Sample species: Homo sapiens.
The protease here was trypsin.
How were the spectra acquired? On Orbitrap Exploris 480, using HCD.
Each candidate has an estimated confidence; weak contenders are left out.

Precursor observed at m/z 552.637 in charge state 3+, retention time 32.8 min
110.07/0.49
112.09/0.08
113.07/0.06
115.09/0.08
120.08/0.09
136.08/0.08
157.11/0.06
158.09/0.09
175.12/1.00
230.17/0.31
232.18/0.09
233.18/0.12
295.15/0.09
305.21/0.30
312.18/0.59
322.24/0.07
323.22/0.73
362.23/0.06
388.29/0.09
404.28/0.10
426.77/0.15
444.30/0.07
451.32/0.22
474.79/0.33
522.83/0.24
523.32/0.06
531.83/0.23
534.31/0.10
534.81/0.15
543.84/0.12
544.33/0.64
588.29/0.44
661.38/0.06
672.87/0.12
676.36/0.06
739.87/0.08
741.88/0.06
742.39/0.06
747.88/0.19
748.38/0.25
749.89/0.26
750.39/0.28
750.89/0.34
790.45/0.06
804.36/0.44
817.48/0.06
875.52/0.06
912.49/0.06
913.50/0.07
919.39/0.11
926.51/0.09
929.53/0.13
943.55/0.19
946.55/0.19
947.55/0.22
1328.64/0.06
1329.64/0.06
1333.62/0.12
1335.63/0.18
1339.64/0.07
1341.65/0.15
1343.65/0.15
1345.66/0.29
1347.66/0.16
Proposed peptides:
- [TMTpro]-K[TMTpro]DTDFEHR [near certain]
Formula: C60[13C]14H116N16[15N]4O22 | Monoisotopic mass: 1654.8924 Da | Intensity explained: 35% | Backbone bonds with an ion: 5 of 7 | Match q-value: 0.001 | Neutral mass: 1654.889 Da | Order taken from the database: T3-D4, F5-E6
Annotation:
175.12 y1 +R
312.18 y2 +H
588.29 y4 +FE
804.36 y6 +TD
919.39 y7 +D
426.77 b2^2+ +[TMTpro]-K[TMTpro]D
534.81 b4^2+ +TD
672.87 b6^2+ +FE
157.11 y1-H2O
158.09 y1-NH3
295.15 y2-NH3
110.07 Imm-H
112.09 Imm-R-NH3
120.08 Imm-F
305.21 intact tag